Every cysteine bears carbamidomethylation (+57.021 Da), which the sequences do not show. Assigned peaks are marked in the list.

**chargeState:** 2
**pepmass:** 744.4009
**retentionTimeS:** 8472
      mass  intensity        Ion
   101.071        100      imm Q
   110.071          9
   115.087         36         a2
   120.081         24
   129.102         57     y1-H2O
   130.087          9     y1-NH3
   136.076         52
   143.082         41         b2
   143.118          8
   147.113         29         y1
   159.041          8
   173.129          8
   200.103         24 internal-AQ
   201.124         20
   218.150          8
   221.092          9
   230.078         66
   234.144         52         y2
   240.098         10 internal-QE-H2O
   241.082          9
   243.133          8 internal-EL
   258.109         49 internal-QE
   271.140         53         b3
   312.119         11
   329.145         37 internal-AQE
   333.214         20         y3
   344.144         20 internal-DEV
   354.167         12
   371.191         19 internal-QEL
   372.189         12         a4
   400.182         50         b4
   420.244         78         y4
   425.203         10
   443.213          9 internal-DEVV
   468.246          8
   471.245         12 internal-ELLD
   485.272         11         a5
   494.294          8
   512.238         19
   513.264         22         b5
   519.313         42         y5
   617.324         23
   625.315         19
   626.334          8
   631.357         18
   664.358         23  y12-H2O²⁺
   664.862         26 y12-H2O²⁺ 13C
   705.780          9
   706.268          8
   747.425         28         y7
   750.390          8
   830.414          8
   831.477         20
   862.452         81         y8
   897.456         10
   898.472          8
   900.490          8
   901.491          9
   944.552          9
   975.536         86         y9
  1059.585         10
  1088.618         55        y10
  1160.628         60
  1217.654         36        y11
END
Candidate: AAQELLDEVVSVSK
How sure: 99%
Next best: none in contention
Mass error: -0.4 ppm | Cleavages seen: 11 of 13

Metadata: The protease used was trypsin. Mass spectrometer used: Q Exactive.